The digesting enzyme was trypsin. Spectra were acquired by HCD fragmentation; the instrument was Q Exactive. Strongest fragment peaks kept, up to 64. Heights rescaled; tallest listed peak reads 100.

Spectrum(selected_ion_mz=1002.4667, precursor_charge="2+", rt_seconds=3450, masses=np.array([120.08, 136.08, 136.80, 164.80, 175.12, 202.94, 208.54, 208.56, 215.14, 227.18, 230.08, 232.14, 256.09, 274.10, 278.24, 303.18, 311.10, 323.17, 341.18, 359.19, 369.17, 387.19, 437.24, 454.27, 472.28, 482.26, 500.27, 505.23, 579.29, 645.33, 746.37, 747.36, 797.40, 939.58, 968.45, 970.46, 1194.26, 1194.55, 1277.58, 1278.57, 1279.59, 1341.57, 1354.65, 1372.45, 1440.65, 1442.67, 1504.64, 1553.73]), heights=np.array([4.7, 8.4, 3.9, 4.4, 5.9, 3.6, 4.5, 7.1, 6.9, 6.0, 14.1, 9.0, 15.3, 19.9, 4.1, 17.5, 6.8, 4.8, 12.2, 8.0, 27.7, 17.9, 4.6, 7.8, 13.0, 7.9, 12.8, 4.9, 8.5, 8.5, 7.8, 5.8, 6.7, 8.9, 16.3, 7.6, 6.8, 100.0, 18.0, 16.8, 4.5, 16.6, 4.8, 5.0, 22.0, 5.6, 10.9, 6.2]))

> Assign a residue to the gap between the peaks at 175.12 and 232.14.
A residue mass of 57.02, that of glycine (G), matches the observed gap of 57.02.

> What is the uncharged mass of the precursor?
By the relation M = (m/z − 1.00728) × 2, M is 2002.919 Da.

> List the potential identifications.
N(deam)GTLLYM(ox)PEGNFAFEAGR (secure, 98%)

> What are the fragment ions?
imm. F 120.08; imm. Y 136.08; y1 175.12; internal-TL 215.14; internal-LL 227.18; y2 232.14; b3-H2O 256.09; b3 274.10; y3 303.18; internal-YM(ox) 311.10; a4 359.19; b4-H2O 369.17; b4 387.19; a5 472.28; b5-H2O 482.26; b5 500.27; y5 579.29; b6-H2O 645.33; b7-CH4SO 746.37; y7 797.40; y9 968.45; precursor-CH4SO^2 970.46; y11 1194.55; y12-CH4SO 1277.58; y12 1341.57; y13-CH4SO 1440.65; y13 1504.64; y14-CH4SO 1553.73

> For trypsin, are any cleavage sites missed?
No site was missed.